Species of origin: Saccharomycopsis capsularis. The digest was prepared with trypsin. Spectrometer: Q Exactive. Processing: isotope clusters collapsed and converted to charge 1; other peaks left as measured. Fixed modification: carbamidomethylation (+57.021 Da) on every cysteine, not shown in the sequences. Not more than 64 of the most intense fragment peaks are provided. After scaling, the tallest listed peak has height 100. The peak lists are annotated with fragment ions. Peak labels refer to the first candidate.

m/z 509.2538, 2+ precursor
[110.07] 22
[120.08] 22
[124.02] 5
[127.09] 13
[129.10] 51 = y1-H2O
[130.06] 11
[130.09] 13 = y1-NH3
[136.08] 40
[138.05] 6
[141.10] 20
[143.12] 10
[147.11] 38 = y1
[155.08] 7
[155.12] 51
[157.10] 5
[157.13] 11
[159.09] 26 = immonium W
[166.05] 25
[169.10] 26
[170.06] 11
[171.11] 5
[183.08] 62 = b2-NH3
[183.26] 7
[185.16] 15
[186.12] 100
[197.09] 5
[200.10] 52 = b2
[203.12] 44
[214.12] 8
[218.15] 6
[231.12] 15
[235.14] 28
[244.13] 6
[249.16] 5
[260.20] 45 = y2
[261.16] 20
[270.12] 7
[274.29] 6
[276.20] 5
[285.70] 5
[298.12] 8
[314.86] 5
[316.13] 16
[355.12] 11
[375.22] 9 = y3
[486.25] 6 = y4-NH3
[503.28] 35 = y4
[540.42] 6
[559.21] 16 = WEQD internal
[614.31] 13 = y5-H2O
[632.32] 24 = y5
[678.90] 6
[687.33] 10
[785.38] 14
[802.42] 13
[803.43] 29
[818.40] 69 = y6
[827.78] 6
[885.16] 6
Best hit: AQWEQDLK (prob. 0.99)
PTMs: none | Calculated monoisotopic mass: 1016.4927 Da | Error: +0.3 ppm | Neutral mass: 1016.493 Da | Order not fixed by the main ion series: A1-Q2